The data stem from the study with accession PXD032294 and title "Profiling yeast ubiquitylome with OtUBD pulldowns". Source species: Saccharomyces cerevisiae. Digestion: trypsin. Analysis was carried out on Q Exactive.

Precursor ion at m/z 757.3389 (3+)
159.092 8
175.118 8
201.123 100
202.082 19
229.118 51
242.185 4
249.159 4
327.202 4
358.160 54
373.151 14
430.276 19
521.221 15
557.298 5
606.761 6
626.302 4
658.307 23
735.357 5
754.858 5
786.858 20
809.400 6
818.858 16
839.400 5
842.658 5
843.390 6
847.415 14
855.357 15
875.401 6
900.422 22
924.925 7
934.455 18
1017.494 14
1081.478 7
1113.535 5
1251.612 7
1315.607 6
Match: DLEYISSM[Oxidation]PHM[Oxidation]SGTSGDAAIR
Certainty: secure
Other possibilities: none
PTMs: oxidation on M8 and oxidation on M11 | Elemental formula: C93H148N26O36S2 | Calculated mass: 2268.9991 Da | Matched intensity: 71% | Cleavages seen: 10 of 20 | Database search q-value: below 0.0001 | Protein match: Uncharacterized protein TRE1 (TRE1, Q08919) | Observed mass: 2268.995 Da
Fragment ions:
y1	175.118
y4	430.276
y9	847.415
y10	934.455
y11	1081.478
y13	1315.607
y13^2	658.307
y16^2	818.858
y17^2	875.401
b2	229.118
b3	358.160
b4	521.221
y11-CH4SO	1017.494
y13-CH4SO^2	626.302
y16-CH4SO^2	786.858
a2	201.123